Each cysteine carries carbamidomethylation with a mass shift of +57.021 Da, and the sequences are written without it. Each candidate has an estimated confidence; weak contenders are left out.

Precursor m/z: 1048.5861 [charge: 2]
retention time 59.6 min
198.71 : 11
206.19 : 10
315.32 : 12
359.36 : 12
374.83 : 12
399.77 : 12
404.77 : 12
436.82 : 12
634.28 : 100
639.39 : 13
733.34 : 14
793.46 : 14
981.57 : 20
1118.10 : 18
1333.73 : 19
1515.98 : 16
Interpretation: AAQLAIATALGLLGVVPLEEM(ox) (60%)
Neutral mass: 2095.158 Da
Matched peaks: y(5)+ (634.28); b(7)+ (639.39); y(6)+ (733.34); b(9)-H2O+ (793.46); b(11)+ (981.57)

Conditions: Species: Ferrimicrobium acidiphilum DSM 19497. Digestion enzyme: trypsin. Fragmentation: HCD; instrument: Orbitrap Fusion.